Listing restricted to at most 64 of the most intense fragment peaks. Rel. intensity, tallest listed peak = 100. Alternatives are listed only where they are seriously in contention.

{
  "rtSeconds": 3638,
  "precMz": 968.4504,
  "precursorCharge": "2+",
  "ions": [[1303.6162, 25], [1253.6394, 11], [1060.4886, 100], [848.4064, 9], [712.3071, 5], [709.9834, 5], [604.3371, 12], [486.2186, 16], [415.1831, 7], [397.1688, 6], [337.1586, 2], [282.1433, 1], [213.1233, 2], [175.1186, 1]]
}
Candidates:
#1 (+27.99)-LASDAFGSVPDEDAATSVR: 40%
Observed mass: 1934.886 Da
Ions assigned: 175.1186 [y1]; 604.3371 [y6]; 848.4064 [y8]; 1060.4886 [y10]; 1303.6162 [y13]; 213.1233 [b2]; 415.1831 [b4]; 486.2186 [b5]; 282.1433 [b3-H2O]; 397.1688 [b4-H2O]

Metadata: The sample under study is from Chlamydomonas reinhardtii. The study examines how UV-B exposure changes the proteome of the green alga Chlamydomonas reinhardtii, with attention to photoprotection and light-harvesting complex proteins. Cells were exposed to UV-B or kept under a UV-B-blocking filter, both under dim white light, for 16 h, in three biological replicates each. Conditions of this sample: material: cells, membrane-enriched pellet; treatment: control (UV-B blocked); time: 16 h; medium: High Salt Medium. The proteins had been digested by trypsin. Analysis was carried out on Q Exactive HF.